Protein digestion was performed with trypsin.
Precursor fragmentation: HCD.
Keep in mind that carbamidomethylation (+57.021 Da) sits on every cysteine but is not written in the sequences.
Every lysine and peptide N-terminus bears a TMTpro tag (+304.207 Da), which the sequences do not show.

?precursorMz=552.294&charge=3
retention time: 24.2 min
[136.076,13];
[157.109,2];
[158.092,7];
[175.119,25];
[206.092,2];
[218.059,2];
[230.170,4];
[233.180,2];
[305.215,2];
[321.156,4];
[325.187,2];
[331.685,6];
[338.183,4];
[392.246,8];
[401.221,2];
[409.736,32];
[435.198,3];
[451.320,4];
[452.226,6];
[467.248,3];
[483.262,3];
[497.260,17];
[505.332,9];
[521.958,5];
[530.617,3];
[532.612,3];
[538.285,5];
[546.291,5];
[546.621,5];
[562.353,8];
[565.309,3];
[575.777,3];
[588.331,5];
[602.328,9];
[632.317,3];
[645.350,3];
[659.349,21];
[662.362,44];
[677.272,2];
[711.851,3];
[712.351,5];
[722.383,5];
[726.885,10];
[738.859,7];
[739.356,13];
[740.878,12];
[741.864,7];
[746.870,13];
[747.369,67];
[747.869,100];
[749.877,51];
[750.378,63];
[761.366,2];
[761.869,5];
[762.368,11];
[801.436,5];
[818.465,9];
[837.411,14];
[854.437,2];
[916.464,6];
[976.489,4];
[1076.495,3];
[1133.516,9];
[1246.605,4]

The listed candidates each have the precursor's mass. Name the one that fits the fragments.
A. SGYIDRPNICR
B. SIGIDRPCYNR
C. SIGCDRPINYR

It's C: SIGCDRPINYR.

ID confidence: 0.99
Peak identities: 136.076 is immonium Y, 157.109 is y1-H2O, 158.092 is y1-NH3, 175.119 is y1, 218.059 is int(GC), 305.215 is whole tag, 321.156 is y2-NH3, 325.187 is int(PIN), 331.685 is y5^2, 338.183 is y2, 392.246 is b1, 401.221 is y6-NH3^2, 409.736 is y6^2, 435.198 is y3-NH3, 452.226 is y3, 467.248 is y7^2, 497.260 is b6^2, 505.332 is b2, 546.291 is precursor-H2O^3, 546.621 is precursor-NH3^3, 562.353 is b3, 565.309 is y4, 575.777 is y9^2, 602.328 is b8^2, 632.317 is y10^2, 659.349 is b9^2, 662.362 is y5, 722.383 is b4, 740.878 is b10^2, 801.436 is y6-NH3, 818.465 is y6, 837.411 is b5, 916.464 is y7-NH3, 976.489 is b6-NH3, 1076.495 is y8-NH3, 1133.516 is y9-NH3, 1246.605 is y10-NH3